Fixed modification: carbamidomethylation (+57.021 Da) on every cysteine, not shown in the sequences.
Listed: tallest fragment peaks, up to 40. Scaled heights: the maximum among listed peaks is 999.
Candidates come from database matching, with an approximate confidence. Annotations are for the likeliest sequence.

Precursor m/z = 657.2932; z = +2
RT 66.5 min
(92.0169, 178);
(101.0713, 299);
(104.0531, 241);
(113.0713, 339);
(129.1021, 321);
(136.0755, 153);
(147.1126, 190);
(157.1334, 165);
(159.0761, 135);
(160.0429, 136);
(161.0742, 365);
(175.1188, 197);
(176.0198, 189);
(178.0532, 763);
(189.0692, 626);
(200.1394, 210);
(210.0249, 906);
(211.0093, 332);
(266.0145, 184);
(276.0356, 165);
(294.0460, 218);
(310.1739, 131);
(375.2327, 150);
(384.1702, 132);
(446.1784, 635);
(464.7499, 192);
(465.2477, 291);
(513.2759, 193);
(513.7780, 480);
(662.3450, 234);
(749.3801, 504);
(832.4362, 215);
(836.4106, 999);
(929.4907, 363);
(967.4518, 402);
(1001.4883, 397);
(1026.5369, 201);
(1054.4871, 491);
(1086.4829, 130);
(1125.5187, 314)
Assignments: imm M (104.0531), a(2) (161.0742), y(1) (175.1188), b(2) (189.0692), y(3) (375.2327), y(6) (662.3450), y(7) (749.3801), y(8) (836.4106), y(9) (967.4518), y(10) (1054.4871), y(11) (1125.5187)
Proposed peptide: GMASMSSGTESLR - 99%
Modified residues: none | Chemical formula: C50H88N16O21S2 | Calculated mass: 1312.5751 Da | Precursor mass error: -2.5 ppm | Explained intensity: 35% | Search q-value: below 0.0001

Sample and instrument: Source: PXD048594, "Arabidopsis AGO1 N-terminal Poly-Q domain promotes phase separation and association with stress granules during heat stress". Source organism: Arabidopsis thaliana. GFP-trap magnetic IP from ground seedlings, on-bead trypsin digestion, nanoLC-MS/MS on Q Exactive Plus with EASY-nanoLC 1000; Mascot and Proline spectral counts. Proteins were proteolysed with trypsin. Instrument: Q Exactive Plus.